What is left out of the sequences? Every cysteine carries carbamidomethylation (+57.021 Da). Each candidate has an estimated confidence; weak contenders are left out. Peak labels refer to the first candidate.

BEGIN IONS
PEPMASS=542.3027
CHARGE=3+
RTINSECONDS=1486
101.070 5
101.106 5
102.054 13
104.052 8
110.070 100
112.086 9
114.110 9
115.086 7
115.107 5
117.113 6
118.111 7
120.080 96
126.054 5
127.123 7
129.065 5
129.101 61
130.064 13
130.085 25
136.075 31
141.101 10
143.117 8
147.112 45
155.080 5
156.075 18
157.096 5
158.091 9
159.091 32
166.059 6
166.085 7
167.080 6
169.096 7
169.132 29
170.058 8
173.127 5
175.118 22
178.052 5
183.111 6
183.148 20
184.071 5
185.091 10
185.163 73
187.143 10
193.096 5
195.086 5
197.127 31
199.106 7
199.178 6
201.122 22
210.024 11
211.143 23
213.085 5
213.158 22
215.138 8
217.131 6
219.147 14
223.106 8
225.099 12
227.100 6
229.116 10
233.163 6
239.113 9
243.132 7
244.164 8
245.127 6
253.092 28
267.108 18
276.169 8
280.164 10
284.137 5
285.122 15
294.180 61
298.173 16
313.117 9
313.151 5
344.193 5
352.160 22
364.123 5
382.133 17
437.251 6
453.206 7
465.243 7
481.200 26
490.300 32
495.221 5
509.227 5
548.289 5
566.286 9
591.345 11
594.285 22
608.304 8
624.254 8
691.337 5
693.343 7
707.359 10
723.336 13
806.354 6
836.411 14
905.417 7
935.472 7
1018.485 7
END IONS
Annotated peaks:
m/z 147.112: y1 +K
m/z 294.180: y2 +F
m/z 197.127: y3^2 +V
m/z 490.300: y4 +P
m/z 591.345: y5 +T
m/z 213.158: b2 +VL
m/z 935.472: b8
m/z 129.101: y1-18
m/z 130.085: y1-17
m/z 276.169: y2-18
m/z 185.163: a2
m/z 280.164: int VTP-18
m/z 298.173: int VTP
m/z 344.193: int PVF
m/z 352.160: int VDH
m/z 364.123: int DHE-18
m/z 382.133: int DHE
m/z 465.243: int LVDH
m/z 481.200: int VDHE
m/z 101.106: immonium K
m/z 102.054: immonium E
m/z 110.070: immonium H
m/z 120.080: immonium F
Best candidate: VLVDHEIEVTPVFK, 99%
Mods: none | Molecular formula: C76H121N17O22 | Theoretical neutral mass: 1623.8872 Da | Matched intensity: 48% | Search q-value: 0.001 | Order not fixed by the main ion series: V1-L2, V3-E8

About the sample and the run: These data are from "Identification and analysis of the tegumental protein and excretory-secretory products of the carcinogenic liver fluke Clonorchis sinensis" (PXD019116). Species listed for the study: Rattus norvegicus and Clonorchis sinensis. Proteome characterisation of adult Clonorchis sinensis liver flukes, a carcinogenic parasite, to find excretory-secretory products, tegument proteins and outer surface proteins. Three fractions were each analysed once: 6-h culture supernatant, sequentially extracted tegument, and surface-biotinylated proteins purified by streptavidin. Conditions of this sample: time: adult stage. Protease: trypsin. What were the spectra measured on? LTQ Orbitrap Elite.